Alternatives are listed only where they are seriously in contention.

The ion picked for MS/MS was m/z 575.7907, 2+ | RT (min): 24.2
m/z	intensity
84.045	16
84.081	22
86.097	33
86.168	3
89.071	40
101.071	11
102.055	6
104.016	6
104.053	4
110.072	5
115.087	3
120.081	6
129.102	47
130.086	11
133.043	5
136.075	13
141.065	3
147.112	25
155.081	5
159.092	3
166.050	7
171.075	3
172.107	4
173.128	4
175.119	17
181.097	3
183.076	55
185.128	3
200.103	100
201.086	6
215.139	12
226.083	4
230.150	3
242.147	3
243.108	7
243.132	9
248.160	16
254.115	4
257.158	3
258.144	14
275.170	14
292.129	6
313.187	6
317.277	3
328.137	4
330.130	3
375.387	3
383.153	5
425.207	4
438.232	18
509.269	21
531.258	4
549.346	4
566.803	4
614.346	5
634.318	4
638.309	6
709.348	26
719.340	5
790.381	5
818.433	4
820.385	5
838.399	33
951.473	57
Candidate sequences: {"AQLEAEAYQK": "99%"}
Modifications: none
Calculated monoisotopic mass: 1149.5666 Da
Precursor error: +0.2 ppm
Protein match: ATPase, AAA family protein (TGGT1_234420, S7W4G4)
Residues: 120-129
Organism: Toxoplasma gondii
Precursor neutral mass: 1149.567 Da
Peaks accounted for:
84.045	16	imm(E-H2O)
84.081	22	imm(K-NH3)
86.097	33	imm(L/I)
86.168	3	?
89.071	40	?
101.071	11	imm(Q)
102.055	6	imm(E)
104.016	6	?
104.053	4	?
110.072	5	?
115.087	3	?
120.081	6	?
129.102	47	y1-H2O
130.086	11	y1-NH3
133.043	5	?
136.075	13	imm(Y)
141.065	3	?
147.112	25	y1
155.081	5	?
159.092	3	?
166.050	7	?
171.075	3	?
172.107	4	a2
173.128	4	?
175.119	17	?
181.097	3	?
183.076	55	b2-NH3
185.128	3	?
200.103	100	b2
201.086	6	internal-EA
215.139	12	internal-LE-CO
226.083	4	?
230.150	3	?
242.147	3	internal-QL
243.108	7	?
243.132	9	internal-LE
248.160	16	?
254.115	4	?
257.158	3	y2-H2O
258.144	14	y2-NH3
275.170	14	y2
292.129	6	internal-YQ
313.187	6	b3
317.277	3	?
328.137	4	?
330.130	3	internal-EAE
375.387	3	?
383.153	5	?
425.207	4	?
438.232	18	y3
509.269	21	y4
531.258	4	y9-H2O++
549.346	4	?
566.803	4	?
614.346	5	?
634.318	4	?
638.309	6	y5
709.348	26	y6
719.340	5	?
790.381	5	?
818.433	4	?
820.385	5	y7-H2O
838.399	33	?
951.473	57	y8

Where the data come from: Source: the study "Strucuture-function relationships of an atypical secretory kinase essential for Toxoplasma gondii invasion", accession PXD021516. This one is from Toxoplasma gondii GT1. Toxoplasma gondii tachyzoites with the rhoptry kinase RON13 knocked down were compared with parental parasites. RON4 was immunoprecipitated and analysed by mass spectrometry to study the RON complex. The study aims to show how RON13 affects phosphorylation and invasion. The proteins were cleaved with trypsin. The spectra were recorded on Q Exactive Plus.